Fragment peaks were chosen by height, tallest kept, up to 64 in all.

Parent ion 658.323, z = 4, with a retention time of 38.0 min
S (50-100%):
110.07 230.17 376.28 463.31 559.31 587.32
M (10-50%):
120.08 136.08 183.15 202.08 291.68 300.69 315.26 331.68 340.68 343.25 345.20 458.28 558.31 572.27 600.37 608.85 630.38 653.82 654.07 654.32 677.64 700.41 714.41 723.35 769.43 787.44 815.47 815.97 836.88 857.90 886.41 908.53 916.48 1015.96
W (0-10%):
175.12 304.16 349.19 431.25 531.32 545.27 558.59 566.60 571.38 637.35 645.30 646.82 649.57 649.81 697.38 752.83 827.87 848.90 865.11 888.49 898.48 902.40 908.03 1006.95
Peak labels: 376.28 -> y1+; 463.31 -> y2+; 600.37 -> y3+; 300.69 -> y3++; 714.41 -> y4+; 752.83 -> y10++; 857.90 -> y12++; 572.27 -> y12+++; 345.20 -> b1+; 458.28 -> b2+; 587.32 -> b3+; 700.41 -> b4+; 787.44 -> b5+; 916.48 -> b6+; 291.68 -> y3-H2O++; 697.38 -> y4-NH3+; 349.19 -> y4-NH3++; 848.90 -> y12-H2O++; 769.43 -> b5-H2O+; 898.48 -> b6-H2O+; 888.49 -> a6+; 653.82 -> prec-H2O++++; 654.07 -> prec-NH3++++; 110.07 -> imm. H; 136.08 -> imm. Y; 230.17 -> whole tag; 654.32 -> prec-NH3++++ iso1
Best hit: [TMT6plex]-DLEISEPLSEYEMLNHSK[TMT6plex] with a calcium ion in place of two protons (+37.947 Da); the site is not settled (prob. 90%)
Precursor neutral mass: 2629.263 Da

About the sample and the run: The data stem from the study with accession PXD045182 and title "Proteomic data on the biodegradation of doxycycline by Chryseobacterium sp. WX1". This sample is of Chryseobacterium sp. P567 origin. A doxycycline-degrading bacterium, Chryseobacterium sp. WX1, was studied to understand the molecular basis of doxycycline degradation. Cells were grown in triplicate in degradation medium with or without doxycycline (50 mg/L) for 24 h, and proteomes were compared by TMT-labelled quantitative proteomics, with the pooled TMT sample fractionated into 14 runs. Sample conditions: strain: WX1; material: cells; time: 24 h; medium: doxycycline degradation medium. Digest: trypsin. Fragment spectra were generated by HCD and measured on Orbitrap Exploris 480.